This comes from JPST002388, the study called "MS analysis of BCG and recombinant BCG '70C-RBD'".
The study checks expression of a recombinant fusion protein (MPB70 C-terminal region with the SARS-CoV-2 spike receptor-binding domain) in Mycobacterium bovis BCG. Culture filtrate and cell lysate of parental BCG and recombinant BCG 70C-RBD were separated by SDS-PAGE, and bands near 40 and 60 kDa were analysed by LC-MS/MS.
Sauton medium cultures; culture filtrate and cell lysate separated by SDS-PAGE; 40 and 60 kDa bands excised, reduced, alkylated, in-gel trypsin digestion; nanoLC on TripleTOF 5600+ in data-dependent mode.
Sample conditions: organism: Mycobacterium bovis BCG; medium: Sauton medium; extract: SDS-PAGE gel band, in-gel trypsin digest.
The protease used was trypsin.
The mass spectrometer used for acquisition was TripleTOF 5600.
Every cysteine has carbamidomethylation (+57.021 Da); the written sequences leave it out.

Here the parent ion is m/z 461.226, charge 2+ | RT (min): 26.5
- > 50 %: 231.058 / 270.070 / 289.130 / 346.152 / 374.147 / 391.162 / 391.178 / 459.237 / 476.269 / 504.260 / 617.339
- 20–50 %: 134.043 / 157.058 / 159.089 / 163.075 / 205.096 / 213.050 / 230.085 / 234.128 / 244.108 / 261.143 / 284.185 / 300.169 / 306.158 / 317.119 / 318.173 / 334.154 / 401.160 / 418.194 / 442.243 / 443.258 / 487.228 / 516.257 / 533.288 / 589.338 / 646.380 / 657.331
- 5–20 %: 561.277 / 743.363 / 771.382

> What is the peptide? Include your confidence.
  WFGLLGND - almost certain, 99%

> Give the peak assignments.
391.178: b3
504.260: b4
617.339: b5
231.058: y2-NH3
134.043: y1
334.154: b2
306.158: a2
159.089: Imm-W
401.160: y4-NH3
418.194: y4
771.382: b7-NH3